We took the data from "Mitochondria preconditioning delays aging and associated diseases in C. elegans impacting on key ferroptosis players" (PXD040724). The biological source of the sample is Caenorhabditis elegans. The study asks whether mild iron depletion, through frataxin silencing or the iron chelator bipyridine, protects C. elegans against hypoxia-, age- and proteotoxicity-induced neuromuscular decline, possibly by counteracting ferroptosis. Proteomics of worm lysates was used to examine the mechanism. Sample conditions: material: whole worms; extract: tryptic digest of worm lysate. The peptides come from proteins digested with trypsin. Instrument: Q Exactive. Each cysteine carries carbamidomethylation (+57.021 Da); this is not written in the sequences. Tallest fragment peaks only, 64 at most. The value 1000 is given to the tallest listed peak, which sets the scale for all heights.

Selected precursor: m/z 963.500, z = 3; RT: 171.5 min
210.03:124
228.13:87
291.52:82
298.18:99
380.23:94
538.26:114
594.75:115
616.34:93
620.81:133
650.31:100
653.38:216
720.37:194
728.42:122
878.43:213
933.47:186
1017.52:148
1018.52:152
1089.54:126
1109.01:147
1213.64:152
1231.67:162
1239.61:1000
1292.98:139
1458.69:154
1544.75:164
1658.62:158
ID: KSQATGFPSLITIFSAPNYLDVYNNK
Confidence in the match: tentative, 60%
Peaks accounted for: 1239.61 -> y10+ | 720.37 -> b7+ | 1544.75 -> y13+ | 1231.67 -> b12+ | 1018.52 -> b10+ iso1 | 1213.64 -> b12-H2O+ | 1017.52 -> b10+ | 538.26 -> y4+ | 298.18 -> int(PSL) | 616.34 -> b12++